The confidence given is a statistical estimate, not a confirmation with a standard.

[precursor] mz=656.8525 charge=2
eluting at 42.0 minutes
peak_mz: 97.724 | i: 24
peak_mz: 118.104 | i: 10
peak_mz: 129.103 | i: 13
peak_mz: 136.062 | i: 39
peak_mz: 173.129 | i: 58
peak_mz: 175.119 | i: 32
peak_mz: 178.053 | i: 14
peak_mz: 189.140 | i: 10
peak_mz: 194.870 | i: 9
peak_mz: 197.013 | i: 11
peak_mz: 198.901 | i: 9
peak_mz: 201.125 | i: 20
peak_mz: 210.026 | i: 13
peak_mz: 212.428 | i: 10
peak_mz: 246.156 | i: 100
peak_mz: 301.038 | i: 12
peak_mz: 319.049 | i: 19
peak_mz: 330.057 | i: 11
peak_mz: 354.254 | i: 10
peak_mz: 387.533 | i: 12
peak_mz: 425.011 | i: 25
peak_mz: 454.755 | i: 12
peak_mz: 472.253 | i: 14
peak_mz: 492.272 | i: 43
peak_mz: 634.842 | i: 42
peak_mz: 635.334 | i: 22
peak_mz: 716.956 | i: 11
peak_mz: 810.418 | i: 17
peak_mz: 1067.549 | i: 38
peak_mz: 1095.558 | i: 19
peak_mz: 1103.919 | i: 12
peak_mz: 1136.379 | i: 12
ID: TVEGVARQPEAR
Probability: 90%
Other contenders: n/a
Modifications: none
Precursor mass error: +0.7 ppm
Intensity explained: 50%
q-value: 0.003
Protein: ATP synthase subunit c (atpE, Q99SF0)
Precursor neutral mass: 1311.690 Da
Identified fragments: 173.129 is a2 | 175.119 is y1 | 201.125 is b2 | 246.156 is y2 | 454.755 is y8-H2O(2+) | 472.253 is y4 | 492.272 is y9(2+) | 810.418 is y7-NH3 | 1067.549 is b10 | 1095.558 is y10-NH3

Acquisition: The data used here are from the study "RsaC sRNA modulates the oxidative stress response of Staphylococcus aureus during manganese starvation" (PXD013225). The sample is from Staphylococcus aureus. The study examines how the atypical small RNA RsaC of Staphylococcus aureus controls the oxidative stress response, manganese import and nutritional immunity. Label-free proteomics compared cytoplasmic proteins of tested strains grown for 6 h in BHI or in manganese-depleted (chelex-treated) BHI with or without added MnCl2. Sample details: material: cytoplasmic proteins; method: label-free nanoLC-MS/MS. For digestion, trypsin was used.